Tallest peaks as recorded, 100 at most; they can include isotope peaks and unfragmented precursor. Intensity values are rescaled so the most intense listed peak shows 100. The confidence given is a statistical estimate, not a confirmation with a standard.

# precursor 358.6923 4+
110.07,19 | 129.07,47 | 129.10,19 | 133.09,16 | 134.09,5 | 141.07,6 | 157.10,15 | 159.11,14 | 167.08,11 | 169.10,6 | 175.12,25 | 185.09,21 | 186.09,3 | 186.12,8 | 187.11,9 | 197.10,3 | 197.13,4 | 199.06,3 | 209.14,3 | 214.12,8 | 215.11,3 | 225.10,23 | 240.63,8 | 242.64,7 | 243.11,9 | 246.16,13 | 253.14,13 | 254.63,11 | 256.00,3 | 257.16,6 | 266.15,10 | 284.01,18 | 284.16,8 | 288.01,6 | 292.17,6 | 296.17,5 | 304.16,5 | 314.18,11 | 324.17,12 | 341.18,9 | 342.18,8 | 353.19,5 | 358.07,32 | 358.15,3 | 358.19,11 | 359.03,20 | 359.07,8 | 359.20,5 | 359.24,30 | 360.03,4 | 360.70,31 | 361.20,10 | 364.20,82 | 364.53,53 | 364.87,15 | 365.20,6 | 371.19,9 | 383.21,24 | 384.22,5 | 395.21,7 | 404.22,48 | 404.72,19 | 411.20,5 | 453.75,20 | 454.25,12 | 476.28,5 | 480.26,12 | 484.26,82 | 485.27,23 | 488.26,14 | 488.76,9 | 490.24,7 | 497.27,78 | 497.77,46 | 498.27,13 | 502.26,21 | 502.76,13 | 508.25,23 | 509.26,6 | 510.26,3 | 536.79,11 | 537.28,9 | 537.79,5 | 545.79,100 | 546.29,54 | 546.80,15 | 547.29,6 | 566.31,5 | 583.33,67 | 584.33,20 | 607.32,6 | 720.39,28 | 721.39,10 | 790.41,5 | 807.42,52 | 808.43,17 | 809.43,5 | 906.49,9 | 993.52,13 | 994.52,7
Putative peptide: GAGGVPSVSHVTHAR
Confidence: very high
Mods: none
Molecular formula: C60H98N22O19
Mass error: +1.6 ppm
Intensity explained: 82%
Bond coverage: 13 of 14
Source protein: RAB6A-GEF complex partner protein 2 (RGP1, Q92546)
Position in protein: 274-288
Observed mass: 1430.740 Da
Order not shown by the fragments: G1-A2
Annotated peaks: H immonium = 110.07, b2 = 129.07, int. GV-CO = 129.10, int. GV = 157.10, int. SV-CO = 159.11, int. PS-H2O = 167.08, int. SV-H2O = 169.10, y1 = 175.12, int. PS = 185.09, b3 = 186.09, int. SV = 187.11, int. VP = 197.13, int. GGV = 214.12, a4 = 215.11, b4-H2O = 225.10, y4++ = 242.64, b4 = 243.11, y2 = 246.16, int. VPS-H2O = 266.15, int. VPS = 284.16, y5++ = 292.17, a5 = 314.18, b5-H2O = 324.17, int. GVPS = 341.18, b5 = 342.18, y6++ = 360.70, y6++ isotope = 361.20, y10+++ = 364.20, y10+++ isotope = 364.53, y10+++ 2nd isotope = 364.87, y10+++ 3rd isotope = 365.20, int. PSVS = 371.19, y3 = 383.21, y3 isotope = 384.22, y7-H2O++ = 395.21, y7++ = 404.22, y7++ isotope = 404.72, int. SVSH = 411.20, y8++ = 453.75, y8++ isotope = 454.25, y4 = 484.26, y4 isotope = 485.27, y9-H2O++ = 488.26, y9-H2O++ isotope = 488.76, y9++ = 497.27, y9++ isotope = 497.77, y9++ 2nd isotope = 498.27, b7-H2O = 508.25, b7-H2O isotope = 509.26, b7-H2O 2nd isotope = 510.26, y10-H2O++ = 536.79, y10-H2O++ isotope = 537.28, y10-H2O++ 2nd isotope = 537.79, y10++ = 545.79, y10++ isotope = 546.29, y10++ 2nd isotope = 546.80, y10++ 3rd isotope = 547.29, y5-NH3 = 566.31, y5 = 583.33, y5 isotope = 584.33, b8-H2O = 607.32, y6 = 720.39, y6 isotope = 721.39, y7 = 807.42, y7 isotope = 808.43, y7 2nd isotope = 809.43, y8 = 906.49, y9 = 993.52, y9 isotope = 994.52

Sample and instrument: Source species: Homo sapiens. Digestion of the proteins employed trypsin. Which fragmentation method? HCD.